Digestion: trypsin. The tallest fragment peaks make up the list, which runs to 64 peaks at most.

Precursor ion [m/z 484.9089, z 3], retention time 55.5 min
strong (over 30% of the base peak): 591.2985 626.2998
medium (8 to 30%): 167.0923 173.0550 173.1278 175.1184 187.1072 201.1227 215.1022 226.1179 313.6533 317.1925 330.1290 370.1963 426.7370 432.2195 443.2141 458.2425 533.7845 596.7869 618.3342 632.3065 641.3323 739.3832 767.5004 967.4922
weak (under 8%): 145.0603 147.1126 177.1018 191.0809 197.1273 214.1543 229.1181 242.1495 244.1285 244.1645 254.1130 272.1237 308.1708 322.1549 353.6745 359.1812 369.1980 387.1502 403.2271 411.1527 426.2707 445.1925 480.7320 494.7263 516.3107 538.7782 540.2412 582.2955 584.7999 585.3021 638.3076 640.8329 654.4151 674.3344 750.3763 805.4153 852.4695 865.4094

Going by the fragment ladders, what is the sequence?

The 3+ precursor ion, m/z 484.9089, has neutral mass 1451.705 Da.

The y series is read from the C-terminus and starts from water plus a proton (19.018):
y1 175.1184: +156.1006 = R
y3 317.1925: +142.0741 = a gap consistent with A + A
y4 432.2195: +115.0270 = D
y5 626.2998: +194.0803 = H(+57.02)
y6 739.3832: +113.0834 = L/I
y7 852.4695: +113.0863 = L/I
y8 967.4922: +115.0227 = D
Difference between MH+ and the last y ion: 485.22 = residues not identified by this step

From the N-terminus, the b series, with one proton (1.007) as its origin:
b2 173.0550: +172.0477 = a gap that fits D + G (order open)
b3 272.1237: +99.0687 = V
b4 387.1502: +115.0265 = D

Joining the ladders at b 387.1502 and y 967.4922: 99.08 = V

What the steps support is [gap 172.0477]VDVDLLH[Carbamidomethyl]D[gap 142.0741]R; they leave the rest open. Mass does not tell L from I, so L stands for either.

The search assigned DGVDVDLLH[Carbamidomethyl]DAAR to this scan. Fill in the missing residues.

172.0477 = DG (calculated 172.048)
142.0741 = AA (calculated 142.074)
Whole peptide: calculated 1451.700 Da, measured 1451.705.

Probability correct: 90%
What each peak is: y1 +R at 175.1184 | y3 +AA at 317.1925 | y4 +D at 432.2195 | y5 +H[Carbamidomethyl] at 626.2998 | y5²⁺ at 313.6533 | y6 +L at 739.3832 | y6²⁺ at 370.1963 | y7 +L at 852.4695 | y7²⁺ at 426.7370 | y8 +D at 967.4922 | y9²⁺ +V at 533.7845 | y10²⁺ +D at 591.2985 | y11²⁺ +V at 640.8329 | b2 +DG at 173.0550 | b3 +V at 272.1237 | b4 +D at 387.1502 | y10-H2O²⁺ at 582.2955 | b3-H2O at 254.1130 | a2 at 145.0603 | a3 at 244.1285 | VD-CO internal at 187.1072 | DL-CO internal at 201.1227 | VD internal at 215.1022 | DL internal at 229.1181 | LH[Carbamidomethyl] internal at 308.1708 | DVD internal at 330.1290 | DVDL internal at 443.2141